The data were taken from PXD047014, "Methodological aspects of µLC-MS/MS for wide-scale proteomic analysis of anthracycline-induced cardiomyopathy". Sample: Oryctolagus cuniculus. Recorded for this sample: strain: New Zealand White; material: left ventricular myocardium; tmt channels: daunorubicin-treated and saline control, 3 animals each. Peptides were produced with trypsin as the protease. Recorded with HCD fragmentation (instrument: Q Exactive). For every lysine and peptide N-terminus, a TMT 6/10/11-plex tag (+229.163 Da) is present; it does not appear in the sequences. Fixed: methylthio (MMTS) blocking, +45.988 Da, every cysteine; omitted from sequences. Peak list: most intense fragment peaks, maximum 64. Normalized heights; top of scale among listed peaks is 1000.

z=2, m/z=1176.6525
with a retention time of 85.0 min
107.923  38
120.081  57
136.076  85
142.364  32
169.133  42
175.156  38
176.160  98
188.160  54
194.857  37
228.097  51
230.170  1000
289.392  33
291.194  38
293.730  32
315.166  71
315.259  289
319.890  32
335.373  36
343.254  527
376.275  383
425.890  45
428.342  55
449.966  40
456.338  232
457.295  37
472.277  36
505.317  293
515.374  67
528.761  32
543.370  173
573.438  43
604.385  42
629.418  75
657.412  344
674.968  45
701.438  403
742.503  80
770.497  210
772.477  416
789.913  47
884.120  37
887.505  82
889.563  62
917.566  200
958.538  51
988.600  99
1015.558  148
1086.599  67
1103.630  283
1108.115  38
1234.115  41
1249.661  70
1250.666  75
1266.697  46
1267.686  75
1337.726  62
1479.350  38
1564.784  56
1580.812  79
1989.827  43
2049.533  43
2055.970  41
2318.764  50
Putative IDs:
1) LLSNLFAN(+0.98)YAGADAPVEK	99%
PTMs: deamidation on N8
Chemical formula: C102[13C]8H172N22[15N]2O32
Matched intensity: 82%
Measured neutral mass: 2351.290 Da
Peak assignments:
107.923  38 [?]
120.081  57 [immonium F]
136.076  85 [immonium Y]
142.364  32 [?]
169.133  42 [?]
175.156  38 [?]
176.160  98 [?]
188.160  54 [?]
194.857  37 [?]
228.097  51 [?]
230.170  1000 [cleaved tag]
289.392  33 [?]
291.194  38 [?]
293.730  32 [?]
315.166  71 [int(LSN)]
315.259  289 [a1]
319.890  32 [?]
335.373  36 [?]
343.254  527 [b1]
376.275  383 [y1]
425.890  45 [?]
428.342  55 [a2]
449.966  40 [?]
456.338  232 [b2]
457.295  37 [?]
472.277  36 [?]
505.317  293 [y2]
515.374  67 [a3]
528.761  32 [?]
543.370  173 [b3]
573.438  43 [?]
604.385  42 [y3]
629.418  75 [a4]
657.412  344 [b4]
674.968  45 [?]
701.438  403 [y4]
742.503  80 [a5]
770.497  210 [b5]
772.477  416 [y5]
789.913  47 [?]
884.120  37 [?]
887.505  82 [y6]
889.563  62 [?]
917.566  200 [b6]
958.538  51 [y7]
988.600  99 [b7]
1015.558  148 [y8]
1086.599  67 [y9]
1103.630  283 [b8]
1108.115  38 [?]
1234.115  41 [?]
1249.661  70 [y10]
1250.666  75 [y10 iso1]
1266.697  46 [b9]
1267.686  75 [?]
1337.726  62 [b10]
1479.350  38 [?]
1564.784  56 [y13-H2O]
1580.812  79 [b13]
1989.827  43 [?]
2049.533  43 [?]
2055.970  41 [?]
2318.764  50 [?]